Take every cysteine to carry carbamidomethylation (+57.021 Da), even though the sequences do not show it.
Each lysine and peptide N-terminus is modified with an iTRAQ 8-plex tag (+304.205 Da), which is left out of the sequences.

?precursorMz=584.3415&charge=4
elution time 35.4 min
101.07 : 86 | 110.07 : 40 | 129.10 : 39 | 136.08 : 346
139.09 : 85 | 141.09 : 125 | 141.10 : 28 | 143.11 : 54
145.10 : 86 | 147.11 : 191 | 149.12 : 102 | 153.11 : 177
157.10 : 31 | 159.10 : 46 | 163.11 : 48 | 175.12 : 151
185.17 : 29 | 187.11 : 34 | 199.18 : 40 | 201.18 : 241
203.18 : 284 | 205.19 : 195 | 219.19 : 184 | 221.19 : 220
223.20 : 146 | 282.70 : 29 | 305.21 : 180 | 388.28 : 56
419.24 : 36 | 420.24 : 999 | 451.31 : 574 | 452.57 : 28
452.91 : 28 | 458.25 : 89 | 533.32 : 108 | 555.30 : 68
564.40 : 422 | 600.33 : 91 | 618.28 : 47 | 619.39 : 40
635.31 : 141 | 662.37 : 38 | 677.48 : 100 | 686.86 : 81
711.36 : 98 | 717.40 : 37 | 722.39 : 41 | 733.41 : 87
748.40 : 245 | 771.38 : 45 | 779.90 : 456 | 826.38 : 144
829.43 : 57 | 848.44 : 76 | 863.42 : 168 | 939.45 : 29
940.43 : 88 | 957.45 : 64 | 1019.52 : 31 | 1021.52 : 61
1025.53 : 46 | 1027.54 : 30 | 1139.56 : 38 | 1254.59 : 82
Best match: DYQDNKADVILK
Confidence: very high, 99%
Modified residues: only the fixed ones; Molecular formula: C83[13C]21H172N25[15N]3O31; Theoretical neutral mass: 2333.3359 Da; Mass error: +0.4 ppm; Cleavages seen: 10 of 11; Residues the ladder does not order: Y2-Q3
Annotation:
101.07 : 86 (imm(Q)) | 110.07 : 40 (n/a) | 129.10 : 39 (n/a) | 136.08 : 346 (imm(Y))
139.09 : 85 (n/a) | 141.09 : 125 (n/a) | 141.10 : 28 (n/a) | 143.11 : 54 (n/a)
145.10 : 86 (n/a) | 147.11 : 191 (n/a) | 149.12 : 102 (n/a) | 153.11 : 177 (n/a)
157.10 : 31 (n/a) | 159.10 : 46 (n/a) | 163.11 : 48 (n/a) | 175.12 : 151 (n/a)
185.17 : 29 (n/a) | 187.11 : 34 (n/a) | 199.18 : 40 (n/a) | 201.18 : 241 (n/a)
203.18 : 284 (n/a) | 205.19 : 195 (n/a) | 219.19 : 184 (n/a) | 221.19 : 220 (n/a)
223.20 : 146 (n/a) | 282.70 : 29 (y2^2+) | 305.21 : 180 (whole tag) | 388.28 : 56 (n/a)
419.24 : 36 (n/a) | 420.24 : 999 (b1) | 451.31 : 574 (y1) | 452.57 : 28 (n/a)
452.91 : 28 (n/a) | 458.25 : 89 (n/a) | 533.32 : 108 (n/a) | 555.30 : 68 (a2)
564.40 : 422 (y2) | 600.33 : 91 (n/a) | 618.28 : 47 (n/a) | 619.39 : 40 (n/a)
635.31 : 141 (n/a) | 662.37 : 38 (int DNK) | 677.48 : 100 (y3) | 686.86 : 81 (b6^2+)
711.36 : 98 (b3) | 717.40 : 37 (n/a) | 722.39 : 41 (b7^2+) | 733.41 : 87 (int DNKA)
748.40 : 245 (n/a) | 771.38 : 45 (b8-NH3^2+) | 779.90 : 456 (b8^2+) | 826.38 : 144 (b4)
829.43 : 57 (b9^2+) | 848.44 : 76 (n/a) | 863.42 : 168 (n/a) | 939.45 : 29 (n/a)
940.43 : 88 (b5) | 957.45 : 64 (n/a) | 1019.52 : 31 (n/a) | 1021.52 : 61 (n/a)
1025.53 : 46 (n/a) | 1027.54 : 30 (n/a) | 1139.56 : 38 (n/a) | 1254.59 : 82 (n/a)

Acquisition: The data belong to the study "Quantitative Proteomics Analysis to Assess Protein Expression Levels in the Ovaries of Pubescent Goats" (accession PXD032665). Sample origin: Capra hircus. Sample details: strain: Anhui white goat; material: ovary; itraq mix: prepubertal and pubertal ovaries. Digestion: trypsin. Spectra were acquired on Q Exactive HF.